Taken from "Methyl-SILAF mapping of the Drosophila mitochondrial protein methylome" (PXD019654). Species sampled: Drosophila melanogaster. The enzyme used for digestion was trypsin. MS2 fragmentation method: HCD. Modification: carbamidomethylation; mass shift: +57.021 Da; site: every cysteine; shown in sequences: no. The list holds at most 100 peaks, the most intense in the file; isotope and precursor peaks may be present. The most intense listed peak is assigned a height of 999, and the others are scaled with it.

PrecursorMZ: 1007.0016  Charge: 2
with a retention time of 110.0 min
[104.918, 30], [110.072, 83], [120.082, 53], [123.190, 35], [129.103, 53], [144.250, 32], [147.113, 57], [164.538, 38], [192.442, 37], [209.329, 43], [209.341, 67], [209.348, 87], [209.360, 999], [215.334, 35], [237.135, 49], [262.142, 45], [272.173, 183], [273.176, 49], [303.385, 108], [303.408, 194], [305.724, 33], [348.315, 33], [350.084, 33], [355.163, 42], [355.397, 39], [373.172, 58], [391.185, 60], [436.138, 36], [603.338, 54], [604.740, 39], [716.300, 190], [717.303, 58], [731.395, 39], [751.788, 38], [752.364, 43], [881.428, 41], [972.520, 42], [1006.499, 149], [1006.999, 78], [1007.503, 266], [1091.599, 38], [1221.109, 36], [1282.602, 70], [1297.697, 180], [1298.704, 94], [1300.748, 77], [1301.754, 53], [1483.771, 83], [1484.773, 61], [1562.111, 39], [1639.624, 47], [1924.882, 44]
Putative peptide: YTQHGEPQEVLQLVEDK (prob. 0.90)
Modified residues: none
Calculated mass: 2011.9851 Da
Precursor mass error: +1.8 ppm
Bonds covered: 7 of 16
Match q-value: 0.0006
Observed mass: 2011.989 Da
Explained peaks: 110.072 is imm H, 129.103 is y1-H2O, 147.113 is y1, 262.142 is y2, 355.163 is internal-EPQ, 373.172 is y3-H2O, 391.185 is y3, 603.338 is y5, 716.300 is b6, 717.303 is b6 M+1, 731.395 is y6, 1006.999 is precursor²⁺, 1282.602 is b11, 1297.697 is y11, 1298.704 is y11 M+1, 1483.771 is y13, 1484.773 is y13 M+1